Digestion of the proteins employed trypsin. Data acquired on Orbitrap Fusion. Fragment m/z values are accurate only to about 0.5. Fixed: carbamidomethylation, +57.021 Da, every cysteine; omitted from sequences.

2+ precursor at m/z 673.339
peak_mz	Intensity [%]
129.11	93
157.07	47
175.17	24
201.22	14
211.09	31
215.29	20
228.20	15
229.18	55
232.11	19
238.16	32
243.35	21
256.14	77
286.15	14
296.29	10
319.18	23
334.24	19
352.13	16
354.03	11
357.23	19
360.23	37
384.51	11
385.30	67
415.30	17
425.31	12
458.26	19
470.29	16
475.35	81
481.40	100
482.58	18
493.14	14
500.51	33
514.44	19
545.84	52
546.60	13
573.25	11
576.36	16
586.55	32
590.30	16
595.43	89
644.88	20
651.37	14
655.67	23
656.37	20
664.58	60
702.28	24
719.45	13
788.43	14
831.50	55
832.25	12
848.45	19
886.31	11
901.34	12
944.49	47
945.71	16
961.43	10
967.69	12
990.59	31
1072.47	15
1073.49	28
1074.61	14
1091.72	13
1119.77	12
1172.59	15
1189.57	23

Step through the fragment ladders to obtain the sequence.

Precursor: m/z 673.339; charge: 2+; neutral mass: 1344.663 Da.

y ladder, starting at 19.018 for water plus a proton, read from the C-terminus:
y1 175.17: +156.15 = R
y2 232.11: +56.94 = G
y4 475.35: +243.24 = possibly D + K/Q, or E + N, or G + W, or R + S
y5 590.30: +114.95 = D
y6 719.45: +129.15 = E
y7 848.45: +129.00 = E
y8 961.43: +112.98 = L/I
y10 1189.57: +228.14 = possibly D + L/I, or E + V, or M + P, or N + N
Interval from the last y ion to the full peptide (MH+): 156.10 = possibly R, or G + V

In the b series, reading runs from the N-terminus and begins at a proton (1.007):
b(n) 157.07: +156.06 = possibly R, or G + V
b(n) 256.14: +99.07 = V
b(n) 385.30: +129.16 = E

Combined: [gap 156.06]VELEED[gap 243.24]GR. These steps give only the mass of each gap. L stands for leucine or isoleucine, which have the same mass.

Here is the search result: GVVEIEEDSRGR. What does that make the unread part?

GV accounts for the 156.06 gap (calc. 156.090).
SR accounts for the 243.24 gap (calc. 243.133).
Peptide mass: 1344.663 Da (calculated).

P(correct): 99%
Annotated peaks: a2 (129.11) | b2 (157.07) | y1 (175.17) | a3 (228.20) | y2 (232.11) | b3-H2O (238.16) | b3 (256.14) | a4 (357.23) | y6 2+ (360.23) | b4 (385.30) | y4-NH3 (458.26) | a5 (470.29) | y4 (475.35) | y8 2+ (481.40) | y9 2+ (545.84) | y5-NH3 (573.25) | b11 2+ or y10-H2O 2+ (586.55) | y5 (590.30) | y10 2+ (595.43) | y11 2+ (644.88) | parent-H2O 2+ (664.58) | y6-NH3 (702.28) | y6 (719.45) | y7 (848.45) | y8-NH3 (944.49) | y8 (961.43) | y9-H2O (1072.47) | y9-NH3 (1073.49) | y9-NH3 isotope (1074.61) | y10-NH3 (1172.59) | y10 (1189.57)